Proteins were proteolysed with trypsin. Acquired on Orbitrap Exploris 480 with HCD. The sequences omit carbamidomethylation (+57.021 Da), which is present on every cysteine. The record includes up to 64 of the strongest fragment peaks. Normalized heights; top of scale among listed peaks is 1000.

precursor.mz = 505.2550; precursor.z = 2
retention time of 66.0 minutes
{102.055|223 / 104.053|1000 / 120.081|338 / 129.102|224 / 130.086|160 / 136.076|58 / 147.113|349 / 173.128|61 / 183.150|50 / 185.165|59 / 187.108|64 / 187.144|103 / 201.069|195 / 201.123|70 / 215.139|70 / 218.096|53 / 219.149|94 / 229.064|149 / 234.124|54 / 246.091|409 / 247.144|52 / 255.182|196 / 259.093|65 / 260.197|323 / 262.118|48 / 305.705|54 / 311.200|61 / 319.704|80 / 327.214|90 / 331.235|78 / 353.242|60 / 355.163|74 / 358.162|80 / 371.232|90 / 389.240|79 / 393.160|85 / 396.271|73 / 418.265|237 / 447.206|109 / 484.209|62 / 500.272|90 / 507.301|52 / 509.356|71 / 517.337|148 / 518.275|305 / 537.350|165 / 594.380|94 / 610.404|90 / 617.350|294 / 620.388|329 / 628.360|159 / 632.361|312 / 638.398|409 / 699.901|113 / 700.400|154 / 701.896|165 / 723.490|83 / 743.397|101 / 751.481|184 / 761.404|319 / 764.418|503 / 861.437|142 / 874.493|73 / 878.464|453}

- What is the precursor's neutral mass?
  Result 1008.495 Da; calc: (m/z − 1.00728) × 2.

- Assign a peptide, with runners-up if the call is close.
  MNFVEELK
Certainty: confident

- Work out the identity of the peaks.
  147.113: y1 | 260.197: y2 | 389.240: y3 | 617.350: y5 | 764.418: y6 | 878.464: y7 | 246.091: b2 | 393.160: b3 | 129.102: y1-H2O | 130.086: y1-NH3 | 371.232: y3-H2O | 500.272: y4-H2O | 861.437: y7-NH3 | 229.064: b2-NH3 | 218.096: a2 | 219.149: internal-FV-CO | 234.124: internal-NF-CO | 247.144: internal-FV | 259.093: internal-EE | 262.118: internal-NF | 358.162: internal-VEE | 102.055: immonium E | 104.053: immonium M | 120.081: immonium F
Probable co-eluting peptide: IGRPITLEDVSAIK, charge 3, m/z 504.63; its peaks: 327.214: b3 | 331.235: y3 | 418.265: y4 | 517.337: y5 | 537.350: b5 | 632.361: y6 | 638.398: b6 | 751.481: b7 | 761.404: y7 | 874.493: y8